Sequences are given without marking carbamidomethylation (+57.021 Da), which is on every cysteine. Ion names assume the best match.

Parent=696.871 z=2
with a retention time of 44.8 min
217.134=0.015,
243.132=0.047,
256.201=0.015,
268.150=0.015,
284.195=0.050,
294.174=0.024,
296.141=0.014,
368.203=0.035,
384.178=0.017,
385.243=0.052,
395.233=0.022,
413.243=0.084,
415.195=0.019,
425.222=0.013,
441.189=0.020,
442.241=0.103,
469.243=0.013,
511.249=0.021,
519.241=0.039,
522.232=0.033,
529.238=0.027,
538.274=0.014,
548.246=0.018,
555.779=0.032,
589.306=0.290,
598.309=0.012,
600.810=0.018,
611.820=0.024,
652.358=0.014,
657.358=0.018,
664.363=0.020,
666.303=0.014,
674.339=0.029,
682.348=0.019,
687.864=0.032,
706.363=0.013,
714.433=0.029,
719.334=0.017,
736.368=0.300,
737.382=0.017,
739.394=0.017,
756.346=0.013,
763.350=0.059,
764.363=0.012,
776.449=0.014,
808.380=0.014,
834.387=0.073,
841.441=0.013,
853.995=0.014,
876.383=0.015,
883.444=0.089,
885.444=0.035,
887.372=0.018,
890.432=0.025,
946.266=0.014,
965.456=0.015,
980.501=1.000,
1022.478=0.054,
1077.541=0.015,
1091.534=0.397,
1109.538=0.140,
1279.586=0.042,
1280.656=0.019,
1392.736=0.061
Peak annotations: 442.241 is y4, 589.306 is y5, 736.368 is y6, 883.444 is y7, 980.501 is y8, 1109.538 is y9, 611.820 is y10++, 284.195 is b3, 413.243 is b4, 657.358 is b6, 425.222 is y4-NH3, 1091.534 is y9-H2O, 395.233 is b4-H2O, 256.201 is a3, 385.243 is a4, 687.864 is p-H2O++, 1392.736 is p, 243.132 is internal IE, 763.350 is internal PFFFSH
Call: LGIEPFFFSHAK (near certain)
PTMs: none | Molecular formula: C69H97N15O16 | Intensity explained: 74% | Backbone bonds with an ion: 7 of 11 | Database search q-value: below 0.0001 | Order not shown by the fragments: L1-G2, S9-K12

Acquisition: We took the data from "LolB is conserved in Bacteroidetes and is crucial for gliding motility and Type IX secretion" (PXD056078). The sample under study is from Flavobacterium johnsoniae. Protease: trypsin. Acquisition was done on timsTOF Pro.